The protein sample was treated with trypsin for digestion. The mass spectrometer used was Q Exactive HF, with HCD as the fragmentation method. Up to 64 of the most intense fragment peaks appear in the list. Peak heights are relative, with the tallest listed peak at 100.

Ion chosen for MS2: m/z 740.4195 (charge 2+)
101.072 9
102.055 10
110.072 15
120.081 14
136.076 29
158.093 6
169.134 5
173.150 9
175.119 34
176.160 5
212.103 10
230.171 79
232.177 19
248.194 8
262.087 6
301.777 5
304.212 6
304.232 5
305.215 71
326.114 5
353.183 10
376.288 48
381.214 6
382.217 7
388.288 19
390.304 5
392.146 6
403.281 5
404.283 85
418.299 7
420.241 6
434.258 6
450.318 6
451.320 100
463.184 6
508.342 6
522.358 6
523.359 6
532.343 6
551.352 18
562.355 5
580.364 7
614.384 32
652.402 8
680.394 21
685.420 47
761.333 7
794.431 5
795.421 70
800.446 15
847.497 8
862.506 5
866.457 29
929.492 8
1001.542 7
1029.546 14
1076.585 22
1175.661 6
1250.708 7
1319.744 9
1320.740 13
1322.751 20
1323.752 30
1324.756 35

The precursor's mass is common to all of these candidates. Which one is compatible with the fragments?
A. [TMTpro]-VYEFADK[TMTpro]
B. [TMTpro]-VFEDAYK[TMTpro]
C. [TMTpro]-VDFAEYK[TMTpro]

B; [TMTpro]-VFEDAYK[TMTpro]. Totals of matched b and y ions: 2 for A, 10 for B and 4 for C.

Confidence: high
Fragment annotation:
- 102.055: Imm-E
- 120.081: Imm-F
- 136.076: Imm-Y
- 305.215: whole tag
- 376.288: a1
- 392.146: int FED
- 404.283: b1
- 451.320: y1
- 463.184: int FEDA
- 523.359: a2
- 551.352: b2
- 614.384: y2
- 652.402: a3
- 680.394: b3
- 685.420: y3
- 795.421: b4
- 800.446: y4
- 866.457: b5
- 929.492: y5